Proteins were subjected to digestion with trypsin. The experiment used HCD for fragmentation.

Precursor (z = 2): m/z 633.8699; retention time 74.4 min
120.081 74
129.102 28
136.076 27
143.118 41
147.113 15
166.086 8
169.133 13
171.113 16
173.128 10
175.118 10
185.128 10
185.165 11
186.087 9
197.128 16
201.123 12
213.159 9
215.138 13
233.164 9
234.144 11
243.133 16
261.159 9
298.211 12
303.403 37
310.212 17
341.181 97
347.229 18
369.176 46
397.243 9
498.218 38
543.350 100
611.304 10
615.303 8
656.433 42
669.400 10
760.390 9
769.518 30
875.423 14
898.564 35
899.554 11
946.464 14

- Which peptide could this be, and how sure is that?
  (-17.03)-QSGIEIIPVLSK (confidence 99%)

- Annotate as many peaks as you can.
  {"129.102": "y1-H2O", "147.113": "y1", "234.144": "y2", "310.212": "int. IPV", "341.181": "a4", "347.229": "y3", "369.176": "b4", "397.243": "int. PVLS", "498.218": "b5", "543.350": "y5", "611.304": "b6", "656.433": "y6", "769.518": "y7", "898.564": "y8"}
Looks chimeric with: LM(+15.99)LPVVIGLADDSVANVR (3+), giving y1 175.118, b6 669.400, y7 760.390, y8 875.423, y9 946.464